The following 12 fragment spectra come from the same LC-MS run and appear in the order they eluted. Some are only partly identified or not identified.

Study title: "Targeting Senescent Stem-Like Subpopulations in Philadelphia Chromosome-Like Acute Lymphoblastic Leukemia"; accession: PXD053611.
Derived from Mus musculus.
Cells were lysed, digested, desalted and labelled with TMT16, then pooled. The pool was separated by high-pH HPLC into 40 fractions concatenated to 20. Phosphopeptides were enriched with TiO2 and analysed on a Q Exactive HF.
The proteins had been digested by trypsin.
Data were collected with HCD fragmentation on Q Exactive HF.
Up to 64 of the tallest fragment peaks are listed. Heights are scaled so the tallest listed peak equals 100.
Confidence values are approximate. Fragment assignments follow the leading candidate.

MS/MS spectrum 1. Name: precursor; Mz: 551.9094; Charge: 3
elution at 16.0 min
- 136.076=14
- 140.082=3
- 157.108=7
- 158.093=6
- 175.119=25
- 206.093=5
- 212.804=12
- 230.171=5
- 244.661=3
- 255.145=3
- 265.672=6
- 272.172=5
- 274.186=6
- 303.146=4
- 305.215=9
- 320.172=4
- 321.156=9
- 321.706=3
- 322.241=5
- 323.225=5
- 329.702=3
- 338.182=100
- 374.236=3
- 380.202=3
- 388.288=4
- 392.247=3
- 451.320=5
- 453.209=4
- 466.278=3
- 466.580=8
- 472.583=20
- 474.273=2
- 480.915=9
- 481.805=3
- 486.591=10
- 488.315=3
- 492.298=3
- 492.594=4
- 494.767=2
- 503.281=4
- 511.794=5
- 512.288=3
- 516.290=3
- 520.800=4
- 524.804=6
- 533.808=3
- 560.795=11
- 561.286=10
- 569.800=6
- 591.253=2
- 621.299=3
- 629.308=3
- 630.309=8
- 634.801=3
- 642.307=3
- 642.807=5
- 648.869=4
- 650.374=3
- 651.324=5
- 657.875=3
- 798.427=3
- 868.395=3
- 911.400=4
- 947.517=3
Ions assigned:
ion	m/z
y1	175.119
y2	338.182
y3	453.209
y1-H2O	157.108
y1-NH3	158.093
y2-H2O	320.172
y2-NH3	321.156
b2-H3PO4++	265.672
imm(Y)	136.076
whole tag	305.215
Peptide candidates: {"[TMTpro]-S[Phospho]RSYS[Phospho]RDYR": "unlikely", "[TMTpro]-SRSY[Phospho]S[Phospho]RDYR": "unlikely", "[TMTpro]-S[Phospho]RSY[Phospho]SRDYR": "unlikely", "[TMTpro]-S[Phospho]RS[Phospho]YSRDYR": "unlikely"}
These differ only in where the modification sits.
Observed mass: 1652.706 Da

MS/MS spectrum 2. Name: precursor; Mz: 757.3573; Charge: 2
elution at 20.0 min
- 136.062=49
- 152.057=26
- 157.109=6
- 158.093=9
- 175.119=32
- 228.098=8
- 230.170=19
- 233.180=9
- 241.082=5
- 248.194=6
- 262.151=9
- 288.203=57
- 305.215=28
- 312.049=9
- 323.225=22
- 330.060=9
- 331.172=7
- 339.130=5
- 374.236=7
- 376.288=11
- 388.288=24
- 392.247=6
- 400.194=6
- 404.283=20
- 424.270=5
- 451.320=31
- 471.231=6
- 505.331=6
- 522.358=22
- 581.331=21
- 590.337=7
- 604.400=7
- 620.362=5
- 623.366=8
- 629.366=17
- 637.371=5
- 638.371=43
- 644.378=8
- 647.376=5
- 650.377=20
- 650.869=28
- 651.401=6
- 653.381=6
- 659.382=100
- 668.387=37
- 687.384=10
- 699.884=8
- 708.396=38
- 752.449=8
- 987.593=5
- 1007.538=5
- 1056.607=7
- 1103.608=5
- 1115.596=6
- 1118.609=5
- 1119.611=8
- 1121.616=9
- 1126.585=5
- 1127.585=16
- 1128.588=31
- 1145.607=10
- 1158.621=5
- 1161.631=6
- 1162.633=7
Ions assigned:
ion	m/z
y1	175.119
y2	262.151
b1	404.283
b2	505.331
b3	604.400
b5++	424.270
y1-H2O	157.109
y1-NH3	158.093
y3-H3PO4	331.172
b7-H3PO4	987.593
a1	376.288
whole tag	305.215
Peptide candidates: {"[TMTpro]-VTVSRAS[Phospho]S[Phospho]SR": "likely", "[TMTpro]-VTVSRAS[Phospho]SS[Phospho]R": "unlikely", "[TMTpro]-VTVS[Phospho]RASS[Phospho]SR": "unlikely"}
These differ only in where the modification sits.
Observed mass: 1512.700 Da

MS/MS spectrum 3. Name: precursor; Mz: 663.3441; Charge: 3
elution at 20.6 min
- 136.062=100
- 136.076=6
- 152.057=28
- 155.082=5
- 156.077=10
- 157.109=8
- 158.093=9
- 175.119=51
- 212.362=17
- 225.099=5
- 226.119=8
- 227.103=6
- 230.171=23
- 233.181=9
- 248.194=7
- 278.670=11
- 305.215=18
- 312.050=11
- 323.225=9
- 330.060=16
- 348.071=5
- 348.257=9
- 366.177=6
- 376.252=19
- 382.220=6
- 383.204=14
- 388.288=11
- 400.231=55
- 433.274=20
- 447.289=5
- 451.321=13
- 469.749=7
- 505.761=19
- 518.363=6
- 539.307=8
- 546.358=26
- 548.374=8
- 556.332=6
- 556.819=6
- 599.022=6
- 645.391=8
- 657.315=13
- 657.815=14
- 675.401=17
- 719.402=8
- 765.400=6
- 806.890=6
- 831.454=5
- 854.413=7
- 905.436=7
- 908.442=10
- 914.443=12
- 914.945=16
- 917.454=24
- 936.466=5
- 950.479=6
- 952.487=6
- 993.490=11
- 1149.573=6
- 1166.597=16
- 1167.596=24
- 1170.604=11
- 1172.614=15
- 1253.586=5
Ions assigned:
ion	m/z
y1	175.119
y10++	657.315
y13++	806.890
b1	376.252
b2	447.289
b3	546.358
b4	675.401
y1-H2O	157.109
y1-NH3	158.093
a1	348.257
a3	518.363
imm(Y)	136.076
whole tag	305.215
y10++ iso1	657.815
Peptide candidates: {"[TMTpro]-AAVEM[Oxidation]YSEDWVIVR": "probable"}
PTMs: a TMTpro tag on the N-terminus and oxidation on M5
Backbone bonds with an ion: 5 of 13
Observed mass: 1987.010 Da

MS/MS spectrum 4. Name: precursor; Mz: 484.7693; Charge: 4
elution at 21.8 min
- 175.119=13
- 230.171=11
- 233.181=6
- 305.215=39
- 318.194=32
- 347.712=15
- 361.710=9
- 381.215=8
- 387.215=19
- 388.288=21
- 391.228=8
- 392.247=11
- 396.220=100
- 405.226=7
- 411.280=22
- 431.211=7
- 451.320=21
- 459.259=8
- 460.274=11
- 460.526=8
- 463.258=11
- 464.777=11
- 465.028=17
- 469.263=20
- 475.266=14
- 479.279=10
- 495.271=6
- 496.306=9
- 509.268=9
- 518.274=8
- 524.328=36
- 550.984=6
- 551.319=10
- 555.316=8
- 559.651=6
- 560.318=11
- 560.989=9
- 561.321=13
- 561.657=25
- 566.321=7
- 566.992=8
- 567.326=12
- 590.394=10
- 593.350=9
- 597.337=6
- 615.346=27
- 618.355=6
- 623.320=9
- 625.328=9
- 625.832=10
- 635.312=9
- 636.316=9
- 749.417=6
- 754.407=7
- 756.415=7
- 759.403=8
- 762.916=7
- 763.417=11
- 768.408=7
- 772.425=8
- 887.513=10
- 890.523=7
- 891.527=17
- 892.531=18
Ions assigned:
ion	m/z
y1	451.320
y4++	411.280
y6++	524.328
b1	392.247
b2	479.279
b3++	318.194
b4++	361.710
y2-NH3	590.394
b3-NH3	618.355
b5-H3PO4++	396.220
b7-H3PO4++	509.268
parent-H3PO4++++	460.274
int. PELTR	597.337
whole tag	305.215
parent-H3PO4++++ iso1	460.526
Peptide candidates: {"[TMTpro]-SSRSS[Phospho]PELTRK[TMTpro]": "confident"}
PTMs: a TMTpro tag on the N-terminus, phosphorylation on S5 and a TMTpro tag on K11
Backbone bonds with an ion: 7 of 10
Observed mass: 1935.048 Da

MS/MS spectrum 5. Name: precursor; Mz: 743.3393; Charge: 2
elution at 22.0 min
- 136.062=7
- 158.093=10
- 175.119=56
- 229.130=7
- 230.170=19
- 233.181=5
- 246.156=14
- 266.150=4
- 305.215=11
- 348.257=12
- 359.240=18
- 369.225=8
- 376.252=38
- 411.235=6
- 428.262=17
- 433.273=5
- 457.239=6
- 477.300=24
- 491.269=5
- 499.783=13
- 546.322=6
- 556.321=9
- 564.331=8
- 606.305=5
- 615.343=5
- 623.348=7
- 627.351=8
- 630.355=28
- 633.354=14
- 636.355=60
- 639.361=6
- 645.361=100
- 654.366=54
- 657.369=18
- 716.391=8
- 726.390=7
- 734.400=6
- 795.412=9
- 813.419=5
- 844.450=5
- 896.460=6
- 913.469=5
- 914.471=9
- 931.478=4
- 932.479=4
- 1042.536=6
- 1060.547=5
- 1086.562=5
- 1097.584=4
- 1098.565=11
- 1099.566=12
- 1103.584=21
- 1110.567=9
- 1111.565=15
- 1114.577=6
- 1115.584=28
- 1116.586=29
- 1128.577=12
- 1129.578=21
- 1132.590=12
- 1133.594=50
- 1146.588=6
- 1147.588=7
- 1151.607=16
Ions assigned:
ion	m/z
y1	175.119
y2	246.156
y3	359.240
b1	376.252
b2	477.300
b3	564.331
y1-NH3	158.093
y2-NH3	229.130
y4-H3PO4	428.262
y5-H3PO4	556.321
y6-H3PO4	657.369
b3-H2O	546.322
b4-H3PO4	633.354
b5-H3PO4	734.400
a1	348.257
whole tag	305.215
Peptide candidates: {"[TMTpro]-ATSS[Phospho]TQS[Phospho]LAR": "probable"}
PTMs: a TMTpro tag on the N-terminus, phosphorylation on S4 and phosphorylation on S7
Backbone bonds with an ion: 6 of 9
Observed mass: 1484.664 Da

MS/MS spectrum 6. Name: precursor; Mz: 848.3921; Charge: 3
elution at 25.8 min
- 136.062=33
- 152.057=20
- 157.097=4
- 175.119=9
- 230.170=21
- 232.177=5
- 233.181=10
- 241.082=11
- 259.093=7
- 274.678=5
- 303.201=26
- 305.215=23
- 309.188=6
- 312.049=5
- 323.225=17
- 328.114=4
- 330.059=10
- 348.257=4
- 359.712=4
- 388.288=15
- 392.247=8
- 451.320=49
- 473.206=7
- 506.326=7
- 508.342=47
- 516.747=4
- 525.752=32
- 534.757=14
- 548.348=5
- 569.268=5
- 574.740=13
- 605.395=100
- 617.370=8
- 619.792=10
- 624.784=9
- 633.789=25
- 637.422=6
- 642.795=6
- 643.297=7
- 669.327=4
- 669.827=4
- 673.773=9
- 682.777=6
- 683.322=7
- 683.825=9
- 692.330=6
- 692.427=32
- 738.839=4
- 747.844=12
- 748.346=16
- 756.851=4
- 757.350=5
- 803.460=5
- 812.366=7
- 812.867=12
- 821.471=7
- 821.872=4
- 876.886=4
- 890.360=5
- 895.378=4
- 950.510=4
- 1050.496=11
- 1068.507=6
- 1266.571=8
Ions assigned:
ion	m/z
y1	451.320
y2	508.342
y3	605.395
y3++	303.201
y4	692.427
y5	821.471
y6	950.510
b1	392.247
b2	548.348
b2++	274.678
y5-H2O	803.460
b3-H3PO4	617.370
b3-H3PO4++	309.188
b4-H3PO4++	359.712
int. EE-H2O	241.082
int. EE	259.093
whole tag	305.215
Peptide candidates: {"[+304.2071]-SRS[+79.9663]TC[+58.0055]GDSEVEEESPGK[+304.2071]": "probable"}
Observed mass: 2542.154 Da

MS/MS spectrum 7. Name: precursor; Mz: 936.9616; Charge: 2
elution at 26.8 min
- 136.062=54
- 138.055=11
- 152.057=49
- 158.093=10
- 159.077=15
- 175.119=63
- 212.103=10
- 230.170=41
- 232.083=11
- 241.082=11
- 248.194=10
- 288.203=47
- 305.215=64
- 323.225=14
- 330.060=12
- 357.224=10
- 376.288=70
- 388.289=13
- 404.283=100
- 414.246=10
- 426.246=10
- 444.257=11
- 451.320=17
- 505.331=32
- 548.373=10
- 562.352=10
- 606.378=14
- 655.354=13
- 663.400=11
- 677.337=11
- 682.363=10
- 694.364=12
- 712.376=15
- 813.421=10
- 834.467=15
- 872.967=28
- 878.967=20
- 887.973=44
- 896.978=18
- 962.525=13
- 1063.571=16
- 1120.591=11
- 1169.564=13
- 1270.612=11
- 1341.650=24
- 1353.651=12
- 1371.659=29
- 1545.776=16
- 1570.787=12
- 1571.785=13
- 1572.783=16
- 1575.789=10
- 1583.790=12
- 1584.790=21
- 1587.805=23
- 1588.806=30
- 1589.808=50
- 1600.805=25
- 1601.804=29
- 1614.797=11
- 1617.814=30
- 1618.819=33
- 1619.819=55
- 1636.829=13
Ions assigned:
ion	m/z
y1	175.119
y2	288.203
b1	404.283
b2	505.331
b3	606.378
b4	663.400
b6	834.467
b7	962.525
b8	1063.571
b9	1120.591
y1-NH3	158.093
y3-H3PO4	357.224
y4-H3PO4	444.257
y6-H3PO4	655.354
y7-H3PO4	712.376
y8-H3PO4	813.421
y12-H3PO4	1169.564
y13-H3PO4	1270.612
y14-H3PO4	1371.659
a1	376.288
parent-H3PO4++	887.973
whole tag	305.215
Peptide candidates: {"[TMTpro]-VTTGGNQTGPNSS[Phospho]IR": "probable"}
PTMs: a TMTpro tag on the N-terminus and phosphorylation on S13
Backbone bonds with an ion: 10 of 14
Observed mass: 1871.909 Da

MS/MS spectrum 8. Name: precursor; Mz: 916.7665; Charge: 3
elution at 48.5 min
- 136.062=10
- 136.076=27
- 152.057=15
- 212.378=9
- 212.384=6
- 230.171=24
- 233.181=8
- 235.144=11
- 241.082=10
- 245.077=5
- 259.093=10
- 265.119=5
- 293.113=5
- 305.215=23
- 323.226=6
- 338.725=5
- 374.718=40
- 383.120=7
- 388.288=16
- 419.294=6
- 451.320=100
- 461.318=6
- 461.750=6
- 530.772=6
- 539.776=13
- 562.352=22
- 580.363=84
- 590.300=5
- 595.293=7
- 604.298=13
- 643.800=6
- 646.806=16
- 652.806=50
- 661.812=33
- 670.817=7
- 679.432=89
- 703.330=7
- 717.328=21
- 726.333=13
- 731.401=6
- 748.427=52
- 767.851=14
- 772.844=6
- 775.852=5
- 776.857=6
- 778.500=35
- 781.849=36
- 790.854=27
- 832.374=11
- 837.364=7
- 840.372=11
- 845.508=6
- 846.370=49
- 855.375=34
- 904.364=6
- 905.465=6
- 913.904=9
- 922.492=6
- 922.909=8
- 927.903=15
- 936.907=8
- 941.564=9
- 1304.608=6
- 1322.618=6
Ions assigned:
ion	m/z
y1	451.320
y2	580.363
y3	679.432
y4	778.500
y5	941.564
y12++	913.904
b1	461.318
b4	748.427
b4++	374.718
b6	922.492
b6++	461.750
b13++	904.364
y2-H2O	562.352
b4-NH3	731.401
b6-NH3	905.465
b8-H3PO4++	539.776
b9-H3PO4++	604.298
b10-H3PO4	1322.618
b10-H3PO4++	661.812
b11-H3PO4++	726.333
b12-H3PO4++	790.854
b13-H3PO4++	855.375
b14-H3PO4++	936.907
int. EE-H2O	241.082
int. ED	245.077
int. EE	259.093
int. EY-CO	265.119
int. EY	293.113
imm(Y)	136.076
whole tag	305.215
Peptide candidates: {"[TMTpro]-RTADSSSS[Phospho]EDEEEYVVEK[TMTpro]": "likely", "[TMTpro]-RTADSSS[Phospho]SEDEEEYVVEK[TMTpro]": "unlikely"}
These differ only in where the modification sits.
Observed mass: 2747.278 Da

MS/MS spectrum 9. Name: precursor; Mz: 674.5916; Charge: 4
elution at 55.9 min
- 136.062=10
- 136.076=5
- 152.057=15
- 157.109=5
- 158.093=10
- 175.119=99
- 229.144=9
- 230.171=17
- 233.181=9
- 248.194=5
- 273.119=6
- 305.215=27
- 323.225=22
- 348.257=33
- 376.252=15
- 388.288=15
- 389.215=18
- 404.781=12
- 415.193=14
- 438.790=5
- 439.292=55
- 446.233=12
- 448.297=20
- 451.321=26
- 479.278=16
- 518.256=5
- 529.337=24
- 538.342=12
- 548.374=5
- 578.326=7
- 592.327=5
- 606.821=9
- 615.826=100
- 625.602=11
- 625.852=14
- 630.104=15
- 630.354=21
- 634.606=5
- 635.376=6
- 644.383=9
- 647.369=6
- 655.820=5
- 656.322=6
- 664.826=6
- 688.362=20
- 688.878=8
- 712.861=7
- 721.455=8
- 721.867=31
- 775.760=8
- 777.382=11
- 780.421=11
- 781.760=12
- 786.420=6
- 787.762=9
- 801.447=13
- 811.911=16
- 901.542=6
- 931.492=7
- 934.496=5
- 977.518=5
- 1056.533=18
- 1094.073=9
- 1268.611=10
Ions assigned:
ion	m/z
y1	175.119
y3	389.215
y4	518.256
y6	688.362
y7	801.447
y8++	479.278
y11++	615.826
y13++	721.867
b1	376.252
b2++	404.781
y1-H2O	157.109
y1-NH3	158.093
y2-NH3	273.119
y11-H2O++	606.821
y12-NH3++	664.826
y15-H3PO4++	811.911
b3-H3PO4++	439.292
b5-H3PO4++	578.326
a1	348.257
whole tag	305.215
Peptide candidates: {"[TMTpro]-AK[TMTpro]S[Phospho]PT[Phospho]PDGSERIGLEVDR": "likely", "[TMTpro]-AK[TMTpro]S[Phospho]PTPDGS[Phospho]ERIGLEVDR": "unlikely"}
These differ only in where the modification sits.
Observed mass: 2694.337 Da

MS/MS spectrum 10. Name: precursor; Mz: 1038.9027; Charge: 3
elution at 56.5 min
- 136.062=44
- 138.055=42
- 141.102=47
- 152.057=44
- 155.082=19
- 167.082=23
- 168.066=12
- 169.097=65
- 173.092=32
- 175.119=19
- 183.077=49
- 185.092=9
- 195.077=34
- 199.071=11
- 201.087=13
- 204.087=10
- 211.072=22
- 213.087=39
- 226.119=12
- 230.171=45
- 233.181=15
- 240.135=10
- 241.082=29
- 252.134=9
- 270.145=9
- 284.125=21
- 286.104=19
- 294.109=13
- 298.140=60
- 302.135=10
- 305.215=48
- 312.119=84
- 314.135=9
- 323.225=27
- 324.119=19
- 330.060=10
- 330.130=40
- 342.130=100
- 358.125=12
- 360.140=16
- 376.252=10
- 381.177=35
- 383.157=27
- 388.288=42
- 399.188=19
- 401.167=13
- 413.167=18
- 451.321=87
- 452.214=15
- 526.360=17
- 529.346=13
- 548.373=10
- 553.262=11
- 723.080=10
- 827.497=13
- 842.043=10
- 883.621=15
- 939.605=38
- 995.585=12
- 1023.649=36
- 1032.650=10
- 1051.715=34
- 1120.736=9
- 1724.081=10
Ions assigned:
ion	m/z
y1	451.321
y2	883.621
y4	1051.715
y4++	526.360
b3	360.140
y5-H3PO4	1120.736
y9-H3PO4++	939.605
y11-H3PO4++	1023.649
b2-H2O	241.082
b3-H2O	342.130
b4-H2O	413.167
int. APA	240.135
int. TAP-H2O	252.134
int. TAP	270.145
int. ETA-H2O	284.125
int. PAE	298.140
int. ETA	302.135
int. ETAP	399.188
whole tag	305.215
Peptide candidates: {"[Acetyl]-SETAPAETAAPAPVEK[TMTpro]S[Phospho]PAK[TMTpro]K[TMTpro]": "probable"}
PTMs: acetylation on the N-terminus, a TMTpro tag on K16, phosphorylation on S17, a TMTpro tag on K20 and a TMTpro tag on K21
Backbone bonds with an ion: 4 of 20
Observed mass: 3113.686 Da

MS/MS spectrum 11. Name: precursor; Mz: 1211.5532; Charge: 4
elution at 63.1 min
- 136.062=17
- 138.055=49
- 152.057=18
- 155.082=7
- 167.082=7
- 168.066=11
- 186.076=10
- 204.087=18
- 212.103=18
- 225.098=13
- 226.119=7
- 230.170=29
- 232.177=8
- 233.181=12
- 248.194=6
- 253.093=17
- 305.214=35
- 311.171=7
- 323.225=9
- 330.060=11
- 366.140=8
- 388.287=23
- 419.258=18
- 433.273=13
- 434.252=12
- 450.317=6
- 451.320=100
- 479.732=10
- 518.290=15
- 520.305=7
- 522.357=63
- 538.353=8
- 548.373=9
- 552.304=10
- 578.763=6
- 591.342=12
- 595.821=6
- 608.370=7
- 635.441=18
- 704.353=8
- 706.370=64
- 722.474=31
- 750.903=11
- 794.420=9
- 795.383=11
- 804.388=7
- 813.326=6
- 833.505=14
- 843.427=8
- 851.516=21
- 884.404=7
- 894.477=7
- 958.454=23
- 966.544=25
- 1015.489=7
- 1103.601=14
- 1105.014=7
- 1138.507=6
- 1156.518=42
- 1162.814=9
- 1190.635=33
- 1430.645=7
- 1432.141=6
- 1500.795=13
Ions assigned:
ion	m/z
y1	451.320
y2	522.357
y3	635.441
y4	722.474
y5	851.516
y6	966.544
y7	1103.601
y7++	552.304
y8	1190.635
y8++	595.821
y11	1500.795
y11++	750.903
y12++	794.420
y14++	894.477
b1	419.258
b2	520.305
b3	591.342
b4	706.370
b5	843.427
b6	958.454
b6++	479.732
y5-H2O	833.505
b8-H3PO4	1156.518
b8-H3PO4++	578.763
b12-H3PO4++	804.388
int. PN	212.103
int. SH	225.098
int. DH	253.093
int. PNV	311.171
whole tag	305.214
Peptide candidates: {"[TMTpro]-NTADHDES[Phospho]PPRTPTGNAPSSES[Phospho]DIDISSPNVSHDESIAK[TMTpro]": "unlikely", "[TMTpro]-NTADHDES[Phospho]PPRTPTGNAPS[Phospho]SESDIDISSPNVSHDESIAK[TMTpro]": "unlikely", "[TMTpro]-NTADHDES[Phospho]PPRTPTGNAPSS[Phospho]ESDIDISSPNVSHDESIAK[TMTpro]": "unlikely", "[TMTpro]-NTADHDES[Phospho]PPRTPT[Phospho]GNAPSSESDIDISSPNVSHDESIAK[TMTpro]": "unlikely"}
These differ only in where the modification sits.
Observed mass: 4842.184 Da

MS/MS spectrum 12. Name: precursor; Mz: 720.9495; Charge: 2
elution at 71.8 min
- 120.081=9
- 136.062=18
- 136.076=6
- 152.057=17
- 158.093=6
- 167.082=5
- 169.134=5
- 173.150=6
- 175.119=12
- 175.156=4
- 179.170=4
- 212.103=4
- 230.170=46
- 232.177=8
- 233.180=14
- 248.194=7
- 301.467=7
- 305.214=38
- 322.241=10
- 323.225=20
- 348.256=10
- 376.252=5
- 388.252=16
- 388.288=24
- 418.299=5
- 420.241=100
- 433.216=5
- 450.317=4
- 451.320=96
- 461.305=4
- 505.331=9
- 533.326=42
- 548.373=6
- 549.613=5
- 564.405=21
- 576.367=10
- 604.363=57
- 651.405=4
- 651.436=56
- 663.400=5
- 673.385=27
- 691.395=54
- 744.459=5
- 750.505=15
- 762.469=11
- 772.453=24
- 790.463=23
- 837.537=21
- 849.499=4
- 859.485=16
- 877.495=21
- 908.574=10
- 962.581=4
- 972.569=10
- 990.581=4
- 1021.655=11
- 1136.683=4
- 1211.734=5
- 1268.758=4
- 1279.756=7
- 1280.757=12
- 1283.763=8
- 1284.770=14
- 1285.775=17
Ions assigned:
ion	m/z
y1	451.320
y2	564.405
y3	651.436
y4	750.505
y5	837.537
y6	908.574
y7	1021.655
b1	420.241
b2	533.326
b3	604.363
b4	691.395
b5	790.463
b6	877.495
b7	990.581
b4-H2O	673.385
b5-H2O	772.453
b6-H2O	859.485
b7-H2O	972.569
a2	505.331
a3	576.367
a4	663.400
a5	762.469
a6	849.499
a7	962.581
whole tag	305.214
Peptide candidates: {"[TMTpro]-DLASVSLK[TMTpro]": "confident"}
PTMs: a TMTpro tag on the N-terminus and a TMTpro tag on K8
Backbone bonds with an ion: 7 of 7
Observed mass: 1439.884 Da